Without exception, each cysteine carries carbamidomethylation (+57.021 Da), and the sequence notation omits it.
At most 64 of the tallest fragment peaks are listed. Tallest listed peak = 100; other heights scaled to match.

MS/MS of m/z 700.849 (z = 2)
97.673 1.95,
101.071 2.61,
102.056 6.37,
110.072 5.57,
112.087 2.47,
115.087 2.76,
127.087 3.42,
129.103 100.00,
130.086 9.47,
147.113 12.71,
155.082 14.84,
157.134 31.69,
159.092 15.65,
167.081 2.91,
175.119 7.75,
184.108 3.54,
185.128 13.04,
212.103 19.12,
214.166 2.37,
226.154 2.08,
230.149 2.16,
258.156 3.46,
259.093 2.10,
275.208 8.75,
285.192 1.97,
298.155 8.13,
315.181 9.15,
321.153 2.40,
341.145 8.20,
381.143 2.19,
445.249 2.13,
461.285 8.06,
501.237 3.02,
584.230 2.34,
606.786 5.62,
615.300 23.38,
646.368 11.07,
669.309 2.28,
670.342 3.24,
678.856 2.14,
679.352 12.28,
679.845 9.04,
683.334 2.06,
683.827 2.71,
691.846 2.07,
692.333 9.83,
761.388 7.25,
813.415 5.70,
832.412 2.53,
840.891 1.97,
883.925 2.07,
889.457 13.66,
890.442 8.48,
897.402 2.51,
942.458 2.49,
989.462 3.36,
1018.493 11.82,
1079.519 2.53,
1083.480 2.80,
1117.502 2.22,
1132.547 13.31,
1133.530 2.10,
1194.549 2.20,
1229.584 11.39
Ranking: {"[+43.0058]-KPNEGADGQWKK": "98%"}
Molecular formula: C60H93N19O20 | Source protein: SERPINE1 mRNA-binding protein 1 (SERBP1, Q8NC51) | Residues: 310-321 | Taxon: Homo sapiens | Measured neutral mass: 1399.683 Da
Annotated peaks: 101.071 [imm Q], 102.056 [imm E], 129.103 [y1-H2O], 130.086 [y1-NH3], 147.113 [y1], 159.092 [imm W], 275.208 [y2], 341.145 [internal-PNE], 461.285 [y3], 501.237 [y9-NH3 2+], 584.230 [internal-PNEGAD], 606.786 [y11-NH3 2+], 615.300 [y11 2+], 646.368 [y5], 691.846 [p-H2O 2+], 692.333 [p-NH3 2+], 761.388 [y6], 889.457 [y8], 1018.493 [y9], 1132.547 [y10], 1229.584 [y11]

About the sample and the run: organism=Homo sapiens. Proteolysis was carried out with trypsin. Tandem mass spectra were obtained by HCD.